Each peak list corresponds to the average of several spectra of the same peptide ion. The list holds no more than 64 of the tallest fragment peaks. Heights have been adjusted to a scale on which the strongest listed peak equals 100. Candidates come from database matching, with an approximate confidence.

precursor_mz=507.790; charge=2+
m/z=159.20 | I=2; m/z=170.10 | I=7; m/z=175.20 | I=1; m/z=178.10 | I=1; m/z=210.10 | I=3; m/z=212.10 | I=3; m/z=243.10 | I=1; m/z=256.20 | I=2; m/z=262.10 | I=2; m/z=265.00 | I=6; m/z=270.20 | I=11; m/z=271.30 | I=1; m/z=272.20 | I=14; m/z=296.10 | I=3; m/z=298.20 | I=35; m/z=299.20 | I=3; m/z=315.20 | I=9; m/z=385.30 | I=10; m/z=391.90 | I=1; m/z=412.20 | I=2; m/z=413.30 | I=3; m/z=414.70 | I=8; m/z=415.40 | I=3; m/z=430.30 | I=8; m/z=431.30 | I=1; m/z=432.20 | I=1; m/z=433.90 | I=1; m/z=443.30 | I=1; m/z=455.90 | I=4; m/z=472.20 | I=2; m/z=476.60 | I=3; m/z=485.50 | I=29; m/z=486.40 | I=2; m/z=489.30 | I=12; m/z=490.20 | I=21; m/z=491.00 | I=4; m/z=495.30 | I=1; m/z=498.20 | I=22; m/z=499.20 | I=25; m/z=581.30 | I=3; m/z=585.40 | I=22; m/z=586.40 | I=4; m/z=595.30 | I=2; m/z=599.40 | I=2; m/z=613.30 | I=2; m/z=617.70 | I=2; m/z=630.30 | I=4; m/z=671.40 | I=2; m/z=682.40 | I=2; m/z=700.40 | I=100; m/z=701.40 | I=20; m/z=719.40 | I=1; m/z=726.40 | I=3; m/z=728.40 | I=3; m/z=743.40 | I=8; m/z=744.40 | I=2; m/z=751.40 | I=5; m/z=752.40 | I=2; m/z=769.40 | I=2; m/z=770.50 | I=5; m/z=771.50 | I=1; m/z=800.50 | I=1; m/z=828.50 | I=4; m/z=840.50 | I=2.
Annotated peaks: 272.20 is y2; 385.30 is y3; 585.40 is y5; 700.40 is y6; 828.50 is y7; 315.20 is b2; 430.30 is b3; 630.30 is b5; 743.40 is b6; 298.20 is b2-NH3; 413.30 is b3-NH3; 613.30 is b5-NH3; 726.40 is b6-NH3; 489.30 is a4; 431.30 is b3 M+1; 586.40 is y5 M+1; 701.40 is y6 M+1; 744.40 is b6 M+1
Leading candidate: WKDSLIPR, 0.99
Modifications: none | Chemical formula: C47H75N13O12 | Species: Rattus norvegicus

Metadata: The origin of the sample is Rattus norvegicus. For these spectra the fragmentation method was CID. Fragment masses are of low resolution, good to about 0.5 m/z.